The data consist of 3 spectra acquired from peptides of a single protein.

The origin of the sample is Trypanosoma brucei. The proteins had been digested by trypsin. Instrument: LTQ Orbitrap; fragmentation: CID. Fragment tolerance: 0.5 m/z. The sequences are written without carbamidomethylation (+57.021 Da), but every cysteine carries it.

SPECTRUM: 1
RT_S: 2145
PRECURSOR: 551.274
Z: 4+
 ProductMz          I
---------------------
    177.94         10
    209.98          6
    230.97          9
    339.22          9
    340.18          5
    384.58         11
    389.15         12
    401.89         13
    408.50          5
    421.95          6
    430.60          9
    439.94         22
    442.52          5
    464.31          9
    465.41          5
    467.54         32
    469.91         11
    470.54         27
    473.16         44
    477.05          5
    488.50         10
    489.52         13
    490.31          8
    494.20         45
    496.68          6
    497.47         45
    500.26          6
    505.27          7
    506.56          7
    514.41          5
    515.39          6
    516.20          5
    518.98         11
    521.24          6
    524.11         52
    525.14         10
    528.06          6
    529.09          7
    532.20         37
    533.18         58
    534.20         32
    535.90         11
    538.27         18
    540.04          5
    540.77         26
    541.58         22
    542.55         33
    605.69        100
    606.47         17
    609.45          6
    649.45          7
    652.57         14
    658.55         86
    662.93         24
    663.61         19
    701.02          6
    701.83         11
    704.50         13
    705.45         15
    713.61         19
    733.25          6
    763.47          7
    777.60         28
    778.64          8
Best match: TEFRDKTDYIMYNPRPR
Posterior probability: 0.99
Assigned peaks:
| m/z | ion |
|---|---|
| 230.97 | b2 |
| 389.15 | b6++ |
| 401.89 | y6++ |
| 439.94 | b7++ |
| 467.54 | y7++ or b11+++ |
| 497.47 | b8++ |
| 524.11 | y8++ |
| 605.69 | y9++ |
| 649.45 | b5 |
| 662.93 | y10++ |
| 713.61 | y11++ |
| 777.60 | y12++ |

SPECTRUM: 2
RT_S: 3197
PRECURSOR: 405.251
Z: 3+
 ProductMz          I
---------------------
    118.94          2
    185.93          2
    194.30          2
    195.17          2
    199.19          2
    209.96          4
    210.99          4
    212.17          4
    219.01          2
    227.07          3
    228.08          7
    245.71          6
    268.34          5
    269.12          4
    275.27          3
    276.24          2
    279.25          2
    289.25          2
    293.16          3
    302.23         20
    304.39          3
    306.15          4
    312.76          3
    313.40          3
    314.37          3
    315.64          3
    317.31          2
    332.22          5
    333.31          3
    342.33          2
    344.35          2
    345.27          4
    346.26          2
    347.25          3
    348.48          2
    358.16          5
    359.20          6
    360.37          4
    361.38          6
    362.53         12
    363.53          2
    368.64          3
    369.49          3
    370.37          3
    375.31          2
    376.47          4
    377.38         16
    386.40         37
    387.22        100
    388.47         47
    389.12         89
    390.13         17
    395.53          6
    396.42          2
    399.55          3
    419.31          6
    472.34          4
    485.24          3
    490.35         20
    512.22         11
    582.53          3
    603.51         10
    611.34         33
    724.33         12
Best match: LIDIGVILTEK
Posterior probability: 0.99
Assigned peaks:
| m/z | ion |
|---|---|
| 227.07 | b2 |
| 302.23 | y5++ |
| 359.20 | y3-H2O |
| 362.53 | b7++ |
| 377.38 | y3 |
| 490.35 | y4 |
| 512.22 | b5 |
| 603.51 | y5 |
| 611.34 | b6 |
| 724.33 | b7 |

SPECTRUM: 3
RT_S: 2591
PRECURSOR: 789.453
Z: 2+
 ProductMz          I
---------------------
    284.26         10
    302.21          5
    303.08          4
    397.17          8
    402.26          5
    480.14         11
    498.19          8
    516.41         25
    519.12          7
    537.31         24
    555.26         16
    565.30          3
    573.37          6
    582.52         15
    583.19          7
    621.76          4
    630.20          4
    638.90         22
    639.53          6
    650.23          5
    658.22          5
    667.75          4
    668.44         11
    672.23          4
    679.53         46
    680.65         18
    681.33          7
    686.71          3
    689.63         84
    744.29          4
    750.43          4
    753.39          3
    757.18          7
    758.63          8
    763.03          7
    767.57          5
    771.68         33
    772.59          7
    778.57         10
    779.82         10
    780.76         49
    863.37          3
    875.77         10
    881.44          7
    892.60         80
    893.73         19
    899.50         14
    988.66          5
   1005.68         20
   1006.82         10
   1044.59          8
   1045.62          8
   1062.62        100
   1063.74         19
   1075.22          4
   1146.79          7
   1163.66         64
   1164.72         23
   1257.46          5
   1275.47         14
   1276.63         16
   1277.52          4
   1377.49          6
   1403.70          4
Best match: SITLTGINVYNVKR
Posterior probability: 0.99
Assigned peaks:
| m/z | ion |
|---|---|
| 284.26 | b3-H2O |
| 302.21 | b3 |
| 397.17 | b4-H2O |
| 402.26 | y3 |
| 498.19 | b5-H2O or y4-H2O |
| 516.41 | y4 or b5 |
| 555.26 | b6-H2O |
| 573.37 | b6 |
| 582.52 | y10++ |
| 638.90 | y11++ |
| 668.44 | b7-H2O |
| 679.53 | y5 |
| 680.65 | y5 iso1 |
| 686.71 | b7 |
| 689.63 | y12++ |
| 778.57 | y6 |
| 780.76 | parent-H2O++ |
| 881.44 | b9-H2O |
| 892.60 | y7 |
| 893.73 | y7 iso1 |
| 899.50 | b9 |
| 988.66 | y8-NH3 |
| 1005.68 | y8 |
| 1006.82 | y8 iso1 |
| 1044.59 | b10-H2O |
| 1045.62 | b10-NH3 or y9-NH3 |
| 1062.62 | y9 |
| 1063.74 | y9 iso1 |
| 1146.79 | y10-NH3 |
| 1163.66 | y10 |
| 1164.72 | y10 iso1 |
| 1276.63 | y11 |
| 1277.52 | y11 iso1 |
| 1403.70 | b13 |

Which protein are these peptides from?
ATP-dependent 6-phosphofructokinase (pfk, O15648).

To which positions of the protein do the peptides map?
TEFRDKTDYIMYNPRPR (50-66), SITLTGINVYNVKR (118-131), LIDIGVILTEK (346-356).

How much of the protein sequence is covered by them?
The peptides include 42 of the 487 residues of the protein (9%).